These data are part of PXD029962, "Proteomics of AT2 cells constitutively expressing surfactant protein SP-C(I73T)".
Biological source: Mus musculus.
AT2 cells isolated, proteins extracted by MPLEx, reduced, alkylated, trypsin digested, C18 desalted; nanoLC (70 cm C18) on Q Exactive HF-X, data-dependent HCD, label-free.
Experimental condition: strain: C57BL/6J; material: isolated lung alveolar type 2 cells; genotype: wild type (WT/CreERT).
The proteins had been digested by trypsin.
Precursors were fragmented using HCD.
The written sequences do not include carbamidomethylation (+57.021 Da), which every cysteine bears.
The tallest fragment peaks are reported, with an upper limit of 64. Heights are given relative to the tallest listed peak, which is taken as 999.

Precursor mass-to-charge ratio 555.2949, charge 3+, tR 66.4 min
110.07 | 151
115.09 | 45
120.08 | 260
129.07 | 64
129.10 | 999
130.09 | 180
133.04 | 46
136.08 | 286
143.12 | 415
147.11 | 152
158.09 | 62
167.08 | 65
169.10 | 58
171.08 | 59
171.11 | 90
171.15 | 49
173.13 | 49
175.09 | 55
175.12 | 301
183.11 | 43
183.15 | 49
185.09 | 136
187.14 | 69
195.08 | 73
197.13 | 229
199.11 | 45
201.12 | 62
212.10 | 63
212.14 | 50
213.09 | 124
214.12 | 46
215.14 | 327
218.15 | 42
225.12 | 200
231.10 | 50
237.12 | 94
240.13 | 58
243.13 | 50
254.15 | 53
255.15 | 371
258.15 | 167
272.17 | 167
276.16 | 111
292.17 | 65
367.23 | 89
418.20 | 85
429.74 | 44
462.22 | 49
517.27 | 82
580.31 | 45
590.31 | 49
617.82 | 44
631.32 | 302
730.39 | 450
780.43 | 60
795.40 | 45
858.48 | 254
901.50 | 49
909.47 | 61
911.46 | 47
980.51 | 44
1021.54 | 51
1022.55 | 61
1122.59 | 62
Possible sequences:
1. ELGIETYKVNVNER	99%
PTMs: none
Theoretical neutral mass: 1662.8577 Da
Precursor mass error: +3.1 ppm
Intensity explained: 32%
Bonds covered: 9 of 13
Protein match: Amine oxidase [flavin-containing] A (Maoa, Q64133)
Protein's organism: Mus musculus
Residues whose order the peaks leave open: E1-L2, G3-E5, N12-E13
Ions assigned:
| m/z | ion |
|---|---|
| 136.08 | imm Y |
| 158.09 | y1-NH3 |
| 175.12 | y1 |
| 215.14 | a2 |
| 225.12 | b2-H2O |
| 243.13 | b2 |
| 418.20 | y3 |
| 429.74 | y7(2+) |
| 517.27 | y4 |
| 631.32 | y5 |
| 730.39 | y6 |
| 858.48 | y7 |
| 1021.54 | y8 |
| 1022.55 | y8 iso1 |
| 1122.59 | y9 |